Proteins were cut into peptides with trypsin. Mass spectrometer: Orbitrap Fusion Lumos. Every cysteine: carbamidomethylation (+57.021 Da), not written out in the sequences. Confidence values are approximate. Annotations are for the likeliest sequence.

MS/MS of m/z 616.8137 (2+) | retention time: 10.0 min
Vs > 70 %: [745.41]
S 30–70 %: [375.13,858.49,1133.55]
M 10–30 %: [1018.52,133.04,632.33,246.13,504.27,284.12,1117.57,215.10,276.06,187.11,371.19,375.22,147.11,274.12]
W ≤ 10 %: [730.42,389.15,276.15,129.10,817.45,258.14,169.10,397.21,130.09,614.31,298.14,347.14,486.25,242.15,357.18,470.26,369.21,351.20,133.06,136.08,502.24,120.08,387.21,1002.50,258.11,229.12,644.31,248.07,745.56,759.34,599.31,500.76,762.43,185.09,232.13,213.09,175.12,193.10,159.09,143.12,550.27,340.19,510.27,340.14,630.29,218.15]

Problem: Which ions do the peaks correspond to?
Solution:
129.10  y1-H2O
130.09  y1-NH3
133.04  imm(C(cam))
147.11  y1
187.11  a2
215.10  b2
229.12  int(EV)
242.15  int(LQ)
246.13  int(CI-CO)
248.07  int(DC-CO)
258.11  int(QE)
258.14  y2-H2O
274.12  int(CI)
276.06  int(DC)
276.15  y2
347.14  a3
357.18  int(QEV)
371.19  int(LQE)
375.13  b3
375.22  y3
387.21  int(CIL)
389.15  int(DCI)
470.26  int(LQEV)
500.76  y8-H2O++
504.27  y4
614.31  y5-H2O
632.33  y5
745.41  y6
858.49  y7
1018.52  y8
1133.55  y9

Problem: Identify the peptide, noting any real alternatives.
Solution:
1. VDCILQEVEK	firm, 99%

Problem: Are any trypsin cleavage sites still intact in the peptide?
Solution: Zero missed sites.

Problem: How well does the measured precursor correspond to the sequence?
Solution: A theoretical m/z of 616.8132 puts the error at +0.8 ppm.

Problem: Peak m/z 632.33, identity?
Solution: It is y5 at m/z 632.33: the last 5 residues (QEVEK), charge 1+.